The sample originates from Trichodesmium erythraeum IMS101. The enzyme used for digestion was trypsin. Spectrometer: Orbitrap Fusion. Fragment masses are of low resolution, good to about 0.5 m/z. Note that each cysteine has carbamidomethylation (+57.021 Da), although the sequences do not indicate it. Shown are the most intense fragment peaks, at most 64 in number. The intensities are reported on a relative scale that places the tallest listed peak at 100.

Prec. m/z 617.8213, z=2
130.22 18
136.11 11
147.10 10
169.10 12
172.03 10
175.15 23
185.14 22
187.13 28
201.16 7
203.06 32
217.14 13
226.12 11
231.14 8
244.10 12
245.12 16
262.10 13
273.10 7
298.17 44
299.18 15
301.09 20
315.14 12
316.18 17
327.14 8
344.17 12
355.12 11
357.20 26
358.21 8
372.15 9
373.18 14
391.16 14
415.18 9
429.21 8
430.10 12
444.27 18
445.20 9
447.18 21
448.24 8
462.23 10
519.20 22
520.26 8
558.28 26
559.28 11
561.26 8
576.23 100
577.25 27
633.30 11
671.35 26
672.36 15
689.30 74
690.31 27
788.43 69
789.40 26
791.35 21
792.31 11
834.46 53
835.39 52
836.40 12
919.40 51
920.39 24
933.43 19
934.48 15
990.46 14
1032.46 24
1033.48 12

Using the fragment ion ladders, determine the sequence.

A neutral mass of 1233.628 Da follows from the precursor at m/z 617.8213 with charge 2+.

y series (read from the C-terminus; start 19.018, water plus a proton):
y1 147.10: +128.08 = K/Q
y2 262.10: +115.00 = D
y3 391.16: +129.06 = E
y4 462.23: +71.07 = A
y5 519.20: +56.97 = G
y6 576.23: +57.03 = G
y7 689.30: +113.07 = L/I
y8 788.43: +99.13 = V
y9 919.40: +130.97 = M
y10 1032.46: +113.06 = L/I
End of the y ladder to MH+: 202.18 = a gap that may be A + M, or D + S, or T + T (this step gives no order)

The b series is read from the N-terminus and starts from a proton (1.007):
b2 203.06: +202.05 = a gap that may be A + M, or D + S, or T + T (this step gives no order)
b3 316.18: +113.12 = L/I
b4 447.18: +131.00 = M

Together the steps give [202.05 Da]LMVLGGAED(K/Q), with each open stretch written as its mass. I and L are not distinguished.

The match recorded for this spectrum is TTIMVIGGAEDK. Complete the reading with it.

202.05 Da is TT, whose residues add up to 202.095.
Whole peptide: calculated 1233.627 Da, measured 1233.628.

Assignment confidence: very strong
Peaks accounted for:
y1	147.10
a2	175.15
b2-H2O	185.14
b2	203.06
y2-H2O	244.10
y2-NH3	245.12
y2	262.10
b3-H2O	298.17
b3	316.18
y3-H2O	373.18
y3	391.16
b4-H2O	429.21
b4	447.18
b4 13C	448.24
y4	462.23
y5	519.20
y5 13C	520.26
y6	576.23
y6 13C	577.25
y7	689.30
y7 13C	690.31
y8	788.43
y8 13C	789.40
y9	919.40
y9 13C	920.39
y10	1032.46
y10 13C	1033.48